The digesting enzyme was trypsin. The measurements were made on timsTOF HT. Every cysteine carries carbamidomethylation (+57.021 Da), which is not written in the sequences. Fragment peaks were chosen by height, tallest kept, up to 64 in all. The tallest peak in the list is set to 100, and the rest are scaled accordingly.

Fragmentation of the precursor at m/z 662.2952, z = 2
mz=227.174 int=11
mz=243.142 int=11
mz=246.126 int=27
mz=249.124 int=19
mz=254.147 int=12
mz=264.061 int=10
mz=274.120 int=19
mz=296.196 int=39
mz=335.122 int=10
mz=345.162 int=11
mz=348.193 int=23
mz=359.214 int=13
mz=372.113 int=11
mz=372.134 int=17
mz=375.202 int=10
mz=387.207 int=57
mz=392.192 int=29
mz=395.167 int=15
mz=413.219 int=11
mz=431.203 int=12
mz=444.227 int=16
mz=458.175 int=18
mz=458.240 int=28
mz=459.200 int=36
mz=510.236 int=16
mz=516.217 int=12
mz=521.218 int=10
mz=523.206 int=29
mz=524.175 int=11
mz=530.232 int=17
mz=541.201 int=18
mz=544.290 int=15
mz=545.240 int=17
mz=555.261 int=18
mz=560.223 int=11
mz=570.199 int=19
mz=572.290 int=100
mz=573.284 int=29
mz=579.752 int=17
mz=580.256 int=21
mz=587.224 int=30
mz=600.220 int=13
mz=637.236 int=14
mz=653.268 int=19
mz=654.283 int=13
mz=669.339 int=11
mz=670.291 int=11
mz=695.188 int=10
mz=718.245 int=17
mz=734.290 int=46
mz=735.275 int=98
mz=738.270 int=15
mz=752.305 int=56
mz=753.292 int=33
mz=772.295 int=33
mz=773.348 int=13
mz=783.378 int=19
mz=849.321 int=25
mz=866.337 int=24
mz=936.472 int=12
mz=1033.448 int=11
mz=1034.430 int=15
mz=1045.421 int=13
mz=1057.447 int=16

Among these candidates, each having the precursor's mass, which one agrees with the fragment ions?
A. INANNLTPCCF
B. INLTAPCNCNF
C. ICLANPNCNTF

It is C, ICLANPNCNTF. Matched b and y ions stand at 1 for A, 0 for B and 10 for C.

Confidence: very high, 99%
Fragment assignments:
246.126	a2
249.124	y2-H2O
274.120	b2
359.214	a3
372.134	internal PNC
387.207	b3
458.240	b4
459.200	internal CLAN
523.206	y4-H2O
524.175	y4-NH3
541.201	y4
544.290	a5
555.261	b5-NH3
572.290	b5
587.224	internal PNCNT
637.236	y5-H2O
669.339	b6
734.290	y6-H2O
735.275	y6-NH3
752.305	y6
783.378	b7
849.321	y7-NH3
866.337	y7
1033.448	y9-NH3
1057.447	b9